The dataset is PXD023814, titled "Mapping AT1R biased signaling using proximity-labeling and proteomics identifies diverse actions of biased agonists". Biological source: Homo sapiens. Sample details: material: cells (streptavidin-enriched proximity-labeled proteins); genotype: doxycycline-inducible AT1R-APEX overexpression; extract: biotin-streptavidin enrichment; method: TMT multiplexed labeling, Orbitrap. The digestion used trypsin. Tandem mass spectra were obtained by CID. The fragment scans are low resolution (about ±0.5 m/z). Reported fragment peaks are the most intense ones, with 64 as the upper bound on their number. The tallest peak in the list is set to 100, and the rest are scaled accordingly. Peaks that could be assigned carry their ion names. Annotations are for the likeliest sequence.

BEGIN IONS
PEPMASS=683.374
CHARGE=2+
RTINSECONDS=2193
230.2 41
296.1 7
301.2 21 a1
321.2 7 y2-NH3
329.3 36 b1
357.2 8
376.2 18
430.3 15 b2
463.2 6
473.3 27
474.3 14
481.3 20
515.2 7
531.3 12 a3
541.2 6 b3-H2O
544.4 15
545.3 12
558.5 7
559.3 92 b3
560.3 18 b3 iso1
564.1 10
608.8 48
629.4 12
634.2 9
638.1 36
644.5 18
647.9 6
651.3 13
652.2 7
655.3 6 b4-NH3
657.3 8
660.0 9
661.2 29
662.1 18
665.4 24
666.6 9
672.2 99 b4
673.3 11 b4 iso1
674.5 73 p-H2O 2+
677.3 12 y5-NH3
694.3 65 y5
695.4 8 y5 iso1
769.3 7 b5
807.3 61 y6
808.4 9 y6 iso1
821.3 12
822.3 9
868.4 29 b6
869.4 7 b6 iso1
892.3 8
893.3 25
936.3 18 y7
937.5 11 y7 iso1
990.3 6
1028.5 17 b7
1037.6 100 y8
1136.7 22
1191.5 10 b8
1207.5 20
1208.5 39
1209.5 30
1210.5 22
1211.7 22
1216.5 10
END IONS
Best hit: (+229.16)-VTEIPVC(+57.02)YR (99%)
Cleavages seen: 8 of 8; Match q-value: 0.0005; From protein: Leucine-rich repeat and calponin homology domain-containing protein 2 (LRCH2, Q5VUJ6); Location: 259-267; Order taken from the database: none